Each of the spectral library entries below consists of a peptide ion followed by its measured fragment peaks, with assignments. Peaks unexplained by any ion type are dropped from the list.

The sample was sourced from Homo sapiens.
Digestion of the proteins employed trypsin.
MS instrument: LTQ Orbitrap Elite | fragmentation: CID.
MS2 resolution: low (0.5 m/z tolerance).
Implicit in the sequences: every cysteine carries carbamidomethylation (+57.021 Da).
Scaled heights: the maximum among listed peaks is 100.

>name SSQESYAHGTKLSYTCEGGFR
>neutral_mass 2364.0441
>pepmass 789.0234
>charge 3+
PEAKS
• pk 436.37 20 y4
• pk 707.33 15 y6-H2O
• pk 725.49 100 y6
• pk 731.24 38 y19^3+ or b20^3+
• pk 807.24 25 y14^2+
• pk 826.35 40 y7
• pk 924.18 23 y16^2+
• pk 967.81 51 y17^2+
• pk 989.53 14 y8
• pk 990.60 8 y8 13C
• pk 1032.32 62 y18^2+
• pk 1076.53 19 y9
• pk 1077.57 15 y9 13C
• pk 1189.70 12 y10
Chance of being right: 0.99